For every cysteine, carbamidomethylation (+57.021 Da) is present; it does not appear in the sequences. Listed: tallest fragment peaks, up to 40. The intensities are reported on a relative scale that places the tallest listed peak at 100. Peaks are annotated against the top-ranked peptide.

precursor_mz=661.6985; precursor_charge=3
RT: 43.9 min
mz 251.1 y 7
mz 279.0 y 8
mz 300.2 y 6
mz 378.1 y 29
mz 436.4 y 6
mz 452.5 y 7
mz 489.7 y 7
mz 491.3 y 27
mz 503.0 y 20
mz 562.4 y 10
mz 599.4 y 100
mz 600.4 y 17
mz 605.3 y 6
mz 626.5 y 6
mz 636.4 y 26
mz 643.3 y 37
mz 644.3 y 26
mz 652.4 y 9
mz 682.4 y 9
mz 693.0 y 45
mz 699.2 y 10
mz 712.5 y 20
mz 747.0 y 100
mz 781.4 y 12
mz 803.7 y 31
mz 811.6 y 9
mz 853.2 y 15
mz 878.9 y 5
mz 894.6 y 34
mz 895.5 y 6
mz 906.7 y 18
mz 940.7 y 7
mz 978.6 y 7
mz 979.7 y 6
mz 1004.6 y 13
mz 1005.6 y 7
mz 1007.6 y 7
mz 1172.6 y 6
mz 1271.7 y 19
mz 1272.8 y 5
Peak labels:
599.4 y5
747.0 y13++
693.0 b12++
803.7 y14++
378.1 b3
491.3 b4
636.4 b11++
712.5 y6
1271.7 b11
600.4 y5 iso1
853.2 y15++
811.6 y7
279.0 b2
251.1 a2
940.7 y8
1172.6 b10
300.2 y5++
1272.8 b11 iso1
Match: DYVIPQDVIEVIPDVLR - 0.90
Modified residues: none; Molecular formula: C91H147N21O28; Monoisotopic mass: 1982.0724 Da; Error: +0.6 ppm; Protein: Chaperone MoxR1 (moxR1, Q79FN7)

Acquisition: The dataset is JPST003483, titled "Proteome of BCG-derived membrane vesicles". Species sampled: Mycobacterium tuberculosis variant bovis BCG. Proteolytic enzyme: trypsin. The instrument used was LTQ Orbitrap Velos Pro. Fragment masses are of low resolution, good to about 0.5 m/z.